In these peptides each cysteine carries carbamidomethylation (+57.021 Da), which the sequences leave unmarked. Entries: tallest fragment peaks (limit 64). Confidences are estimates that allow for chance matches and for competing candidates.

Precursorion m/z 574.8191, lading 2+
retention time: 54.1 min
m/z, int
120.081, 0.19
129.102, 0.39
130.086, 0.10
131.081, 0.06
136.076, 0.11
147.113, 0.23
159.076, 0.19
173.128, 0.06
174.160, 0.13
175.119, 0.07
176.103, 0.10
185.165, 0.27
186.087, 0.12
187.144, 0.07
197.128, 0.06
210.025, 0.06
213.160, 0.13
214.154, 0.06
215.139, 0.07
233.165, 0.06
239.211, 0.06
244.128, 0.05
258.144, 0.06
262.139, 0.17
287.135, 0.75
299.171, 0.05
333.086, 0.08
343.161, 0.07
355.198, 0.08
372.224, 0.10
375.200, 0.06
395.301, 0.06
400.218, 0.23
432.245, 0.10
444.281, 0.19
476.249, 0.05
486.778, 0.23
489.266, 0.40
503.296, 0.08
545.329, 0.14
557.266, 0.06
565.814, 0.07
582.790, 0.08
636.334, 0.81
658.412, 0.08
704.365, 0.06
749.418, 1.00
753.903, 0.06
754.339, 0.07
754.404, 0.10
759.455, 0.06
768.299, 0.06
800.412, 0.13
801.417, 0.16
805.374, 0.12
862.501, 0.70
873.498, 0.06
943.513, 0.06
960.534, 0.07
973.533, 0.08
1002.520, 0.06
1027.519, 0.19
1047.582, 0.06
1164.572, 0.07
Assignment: TGQIIFGGIDK, high, 99%
Mods: none; Monoisotopic mass: 1147.6237 Da; Matched intensity: 64%; Observed mass: 1147.624 Da
Labelled peaks:
mz,ion
120.081,imm(F)
129.102,y1-H2O
130.086,y1-NH3
131.081,a2
147.113,y1
159.076,b2
186.087,GQ internal
244.128,y2-H2O
262.139,y2
287.135,b3
299.171,GQI internal
343.161,GGID internal
372.224,a4
375.200,IFGG internal
400.218,b4
432.245,y4
486.778,y9-H2O++
489.266,y5
565.814,precursor-H2O++
636.334,y6
749.418,y7
862.501,y8
973.533,y9-NH3
1002.520,b10
1047.582,y10

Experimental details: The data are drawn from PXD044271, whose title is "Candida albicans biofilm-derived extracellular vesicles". Species sampled: Candida albicans. Experimental condition: strain: SC5314; material: biofilm-derived extracellular vesicles; medium: RPMI 1640 with HEPES; time: 48 h biofilm growth. The peptides come from proteins digested with trypsin. Instrument for these spectra: Q Exactive HF.